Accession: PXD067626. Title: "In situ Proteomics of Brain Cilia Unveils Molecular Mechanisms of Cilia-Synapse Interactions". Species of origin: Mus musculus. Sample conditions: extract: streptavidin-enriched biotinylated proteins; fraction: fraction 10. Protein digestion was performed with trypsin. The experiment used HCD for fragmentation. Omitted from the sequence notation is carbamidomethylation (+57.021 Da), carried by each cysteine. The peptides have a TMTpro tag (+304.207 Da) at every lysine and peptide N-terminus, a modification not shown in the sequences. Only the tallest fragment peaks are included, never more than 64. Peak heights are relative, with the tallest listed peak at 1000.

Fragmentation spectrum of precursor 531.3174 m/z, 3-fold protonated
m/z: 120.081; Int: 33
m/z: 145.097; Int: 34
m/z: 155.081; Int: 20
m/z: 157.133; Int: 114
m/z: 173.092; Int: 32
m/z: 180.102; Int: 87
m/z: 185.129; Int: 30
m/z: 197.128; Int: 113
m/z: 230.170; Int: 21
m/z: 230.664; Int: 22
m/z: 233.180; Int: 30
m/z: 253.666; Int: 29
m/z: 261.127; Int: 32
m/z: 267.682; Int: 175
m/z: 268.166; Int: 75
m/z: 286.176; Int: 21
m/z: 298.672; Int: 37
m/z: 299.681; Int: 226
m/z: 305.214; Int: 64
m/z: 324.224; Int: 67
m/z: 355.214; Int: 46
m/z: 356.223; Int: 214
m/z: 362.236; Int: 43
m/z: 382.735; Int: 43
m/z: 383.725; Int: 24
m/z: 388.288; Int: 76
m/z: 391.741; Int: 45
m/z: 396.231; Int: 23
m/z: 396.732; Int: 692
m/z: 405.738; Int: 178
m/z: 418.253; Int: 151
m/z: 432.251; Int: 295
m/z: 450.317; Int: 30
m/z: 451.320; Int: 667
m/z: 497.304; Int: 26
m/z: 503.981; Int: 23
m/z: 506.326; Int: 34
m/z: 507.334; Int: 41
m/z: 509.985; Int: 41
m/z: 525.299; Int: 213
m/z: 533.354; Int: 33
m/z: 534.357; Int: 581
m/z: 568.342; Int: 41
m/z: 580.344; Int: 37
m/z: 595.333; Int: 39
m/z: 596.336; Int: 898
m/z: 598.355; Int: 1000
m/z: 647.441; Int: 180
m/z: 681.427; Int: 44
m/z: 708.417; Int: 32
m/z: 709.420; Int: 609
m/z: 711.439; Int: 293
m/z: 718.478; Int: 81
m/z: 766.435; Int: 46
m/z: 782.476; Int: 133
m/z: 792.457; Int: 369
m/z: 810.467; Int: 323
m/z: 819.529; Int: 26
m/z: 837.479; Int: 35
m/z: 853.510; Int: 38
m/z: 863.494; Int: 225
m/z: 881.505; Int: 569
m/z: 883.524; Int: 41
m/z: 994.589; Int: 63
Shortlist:
1) GYALTAIM(ox)K - high, 95%
Modifications: oxidation on M8; Backbone bonds with an ion: 8 of 8; Measured neutral mass: 1590.930 Da
What each peak is: y2 = 598.355; b3 = 596.336; y1 = 451.320; b4 = 709.420; y2-64 = 534.357; b6 = 881.505; b5-18 = 792.457; b5 = 810.467; y3 = 711.439; y2^2 = 299.681; b6-18 = 863.494; y3^2 = 356.223; b2 = 525.299; y3-64 = 647.441; y2-64^2 = 267.682; y4 = 782.476; internal-AL-28 = 157.133; y4-64 = 718.478; internal-ALT-18 = 268.166; y3-64^2 = 324.224; tag ion = 305.214; b7 = 994.589; y4^2 = 391.741; a4 = 681.427; b1 = 362.236; y5 = 883.524; p-64^3 = 509.985; a3 = 568.342; a6 = 853.510; y2-18 = 580.344; internal-TA-28 = 145.097; internal-TA = 173.092; internal-IM(ox) = 261.127; internal-AL = 185.129; a2 = 497.304; y5-64 = 819.529; internal-ALT = 286.176; internal-TA-18 = 155.081